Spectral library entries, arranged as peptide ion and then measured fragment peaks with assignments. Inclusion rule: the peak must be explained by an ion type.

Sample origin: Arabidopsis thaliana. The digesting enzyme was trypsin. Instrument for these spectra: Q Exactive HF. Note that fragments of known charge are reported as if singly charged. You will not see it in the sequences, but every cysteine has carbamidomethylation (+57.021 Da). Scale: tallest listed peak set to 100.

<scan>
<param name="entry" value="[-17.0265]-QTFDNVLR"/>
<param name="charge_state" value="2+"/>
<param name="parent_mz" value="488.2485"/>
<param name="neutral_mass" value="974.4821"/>
<x>72.08 74.06 84.04 86.10 120.08 158.09 175.12 185.09 213.09 235.11 263.10 271.18 288.20 342.14 373.69 377.14 387.27 475.18 484.29 501.31 589.23 598.33 599.31 616.34 688.29 746.38 763.41</x>
<y>6 3 3 38 100 2 33 8 6 4 9 3 37 6 3 4 17 4 3 30 2 1 10 38 4 3 12</y>
<assignment>"V immonium" "T immonium" "a1+" "L/I immonium" "F immonium" "y1-NH3+" "y1+" "a2+" "b2+" "int FD-CO" "int FD" "y2-NH3+" "y2+" "b3-H2O+" "y6-NH3++" "int FDN" "y3+" "b4+" "y4-NH3+" "y4+" "b5+" "y5-H2O+" "y5-NH3+" "y5+" "b6+" "y6-NH3+" "y6+"</assignment>
</scan>
Estimated confidence: 99%

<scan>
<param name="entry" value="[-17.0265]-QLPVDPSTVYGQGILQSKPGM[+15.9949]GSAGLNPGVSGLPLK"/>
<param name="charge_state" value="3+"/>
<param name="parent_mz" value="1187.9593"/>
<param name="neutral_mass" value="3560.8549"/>
<x>312.16 322.18 357.25 385.21 393.25 421.25 496.24 527.36 536.27 548.27 614.39 633.33 803.39 867.53 902.46 981.58 1147.64 1151.68 1325.64 1366.76 1421.79 1603.87 1667.88 1795.97 1883.00 1993.04 2011.06 2124.14 2294.24 2405.27 2415.33 2461.29 2479.32 2578.39 2624.37 2642.38 2741.47 2929.53 2962.60 3008.57 3026.58 3141.60 3337.73</x>
<y>60 6 16 3 3 3 3 2 13 3 7 7 4 17 15 4 8 5 4 4 4 6 38 7 14 4 10 20 15 3 8 4 42 14 6 71 20 7 3 13 100 18 31</y>
<assignment>"int PVD" "b3+" "y3+" "int PSTV" "a4+" "b4+" "int PVDPS" "y5+" "b5+" "int PSTVY" "y6+" "b6+" "b8-H2O+" "y9+" "b9-H2O+" "y10+" "y24++" "y12+" "b13+" "y15+" "y29++" "y18-CH4SO+" "y18+" "y19+" "y20+" "y21-H2O+" "y21+" "y22+" "y24+" "y25-NH3+" "y26-CH4SO+" "y26-H2O+" "y26+" "y27-CH4SO+" "y27-H2O+" "y27+" "y28+" "y30+" "y31-CH4SO+" "y31-H2O+" "y31+" "y32+" "y34+"</assignment>
</scan>
Estimated confidence: 98%

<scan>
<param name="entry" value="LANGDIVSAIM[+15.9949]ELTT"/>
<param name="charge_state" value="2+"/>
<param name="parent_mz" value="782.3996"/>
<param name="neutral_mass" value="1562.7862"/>
<x>120.07 157.13 172.07 185.13 203.10 215.14 221.11 249.09 259.07 261.13 277.09 287.10 299.17 358.13 390.17 400.18 419.20 453.21 454.19 461.21 471.22 491.22 567.28 610.27 666.35 683.37 770.40 823.43 824.42 841.44 863.42 954.53 1101.56 1230.61</x>
<y>21 26 19 37 60 22 100 11 15 14 81 36 19 17 74 32 28 19 34 20 62 24 25 16 36 41 16 17 11 39 19 47 47 41</y>
<assignment>"y1+" "a2+" "int NG" "b2+" "y2-H2O+" "int LT" "y2+" "int M[+15.9949]E-CO" "int M[+15.9949]E-H2O" "int IM[+15.9949]" "int M[+15.9949]E" "int NGD" "b3+" "int ANGD" "int IM[+15.9949]E" "int NGDI" "int SAIM[+15.9949]" "b5-H2O+" "b5-NH3+" "int AIM[+15.9949]E" "b5+" "int M[+15.9949]ELT" "b6-NH3+" "y5+" "b7-NH3+" "b7+" "b8+" "b9-H2O+" "b9-NH3+" "b9+" "y8-H2O+" "b10+" "b11+" "b12+"</assignment>
</scan>
Estimated confidence: 99%